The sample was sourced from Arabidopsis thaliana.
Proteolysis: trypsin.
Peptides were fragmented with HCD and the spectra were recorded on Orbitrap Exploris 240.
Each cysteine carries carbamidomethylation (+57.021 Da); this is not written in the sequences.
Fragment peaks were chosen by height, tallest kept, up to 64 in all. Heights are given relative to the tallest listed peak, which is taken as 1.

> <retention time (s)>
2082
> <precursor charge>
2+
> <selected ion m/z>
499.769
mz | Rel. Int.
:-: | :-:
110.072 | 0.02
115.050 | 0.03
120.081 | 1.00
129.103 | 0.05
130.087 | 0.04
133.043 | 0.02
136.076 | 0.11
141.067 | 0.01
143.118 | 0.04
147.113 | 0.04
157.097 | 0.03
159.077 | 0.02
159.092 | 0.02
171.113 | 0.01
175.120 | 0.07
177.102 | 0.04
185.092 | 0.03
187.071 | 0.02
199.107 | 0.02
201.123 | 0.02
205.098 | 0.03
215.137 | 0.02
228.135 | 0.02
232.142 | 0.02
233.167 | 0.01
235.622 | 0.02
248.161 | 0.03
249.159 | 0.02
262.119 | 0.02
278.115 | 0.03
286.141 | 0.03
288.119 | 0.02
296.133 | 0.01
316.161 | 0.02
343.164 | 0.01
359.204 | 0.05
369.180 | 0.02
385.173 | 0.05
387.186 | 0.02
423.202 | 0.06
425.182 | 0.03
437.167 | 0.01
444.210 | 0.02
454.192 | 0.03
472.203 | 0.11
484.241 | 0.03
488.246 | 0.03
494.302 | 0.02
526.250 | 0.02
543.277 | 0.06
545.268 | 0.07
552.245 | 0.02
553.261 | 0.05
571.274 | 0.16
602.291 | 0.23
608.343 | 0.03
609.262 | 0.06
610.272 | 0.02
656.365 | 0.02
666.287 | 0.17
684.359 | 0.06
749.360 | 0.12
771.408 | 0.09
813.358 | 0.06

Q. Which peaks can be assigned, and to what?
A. 147.113 is y1; 248.161 is y2; 494.302 is y4; 608.343 is y5; 771.408 is y6; 115.050 is b2; 228.135 is b3; 129.103 is y1-H2O; 130.087 is y1-NH3; 425.182 is internal YNF; 120.081 is imm F; 136.076 is imm Y

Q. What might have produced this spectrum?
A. GGIYNFVTK, 0.99